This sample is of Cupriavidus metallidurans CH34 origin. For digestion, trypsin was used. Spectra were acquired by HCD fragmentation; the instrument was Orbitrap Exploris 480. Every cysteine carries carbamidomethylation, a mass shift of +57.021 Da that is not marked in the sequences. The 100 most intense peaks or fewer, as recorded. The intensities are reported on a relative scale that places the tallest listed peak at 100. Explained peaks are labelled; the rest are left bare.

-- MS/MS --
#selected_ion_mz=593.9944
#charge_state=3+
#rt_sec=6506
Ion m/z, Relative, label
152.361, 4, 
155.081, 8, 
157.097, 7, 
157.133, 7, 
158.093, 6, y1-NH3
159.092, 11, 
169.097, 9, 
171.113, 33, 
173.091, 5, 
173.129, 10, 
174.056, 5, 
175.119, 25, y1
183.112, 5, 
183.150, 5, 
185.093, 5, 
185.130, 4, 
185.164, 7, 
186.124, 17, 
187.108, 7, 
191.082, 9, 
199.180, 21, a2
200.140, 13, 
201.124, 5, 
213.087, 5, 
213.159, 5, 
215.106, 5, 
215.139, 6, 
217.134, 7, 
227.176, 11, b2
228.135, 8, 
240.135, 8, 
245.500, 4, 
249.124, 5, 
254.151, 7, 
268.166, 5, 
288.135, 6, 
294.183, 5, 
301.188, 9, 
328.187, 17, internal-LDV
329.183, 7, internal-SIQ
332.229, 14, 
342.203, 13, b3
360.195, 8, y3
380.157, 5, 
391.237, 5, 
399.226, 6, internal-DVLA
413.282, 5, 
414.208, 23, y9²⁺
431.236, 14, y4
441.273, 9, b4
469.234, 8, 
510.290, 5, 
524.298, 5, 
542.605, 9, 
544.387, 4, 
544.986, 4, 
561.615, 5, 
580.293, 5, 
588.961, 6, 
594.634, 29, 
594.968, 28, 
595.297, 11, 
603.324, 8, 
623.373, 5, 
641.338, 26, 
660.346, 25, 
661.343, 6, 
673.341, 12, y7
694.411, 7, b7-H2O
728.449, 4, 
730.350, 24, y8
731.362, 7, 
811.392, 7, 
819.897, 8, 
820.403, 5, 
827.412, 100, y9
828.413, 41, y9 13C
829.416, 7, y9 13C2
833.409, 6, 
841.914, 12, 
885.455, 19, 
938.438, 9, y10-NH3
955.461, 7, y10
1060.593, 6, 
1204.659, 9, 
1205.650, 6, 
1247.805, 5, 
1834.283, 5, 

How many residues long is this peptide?
Peptide length = 18 residues.

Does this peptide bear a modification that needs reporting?
Nope.

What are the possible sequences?
LLDVLASIQPGGNAAANR
Match probability: 99%

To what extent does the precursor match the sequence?
Theory gives m/z 593.9952; the error is then -1.4 ppm.

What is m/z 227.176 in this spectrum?
You are looking at b2 at m/z 227.176, which corresponds to the first 2 residues (LL), charge 1+.

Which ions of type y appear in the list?
y1, y3, y4, y7, y8, y9 and y10.

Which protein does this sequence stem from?
Transcriptional regulator, TetR-family (Rmet_3608, Q1LH96), residues 137 to 154.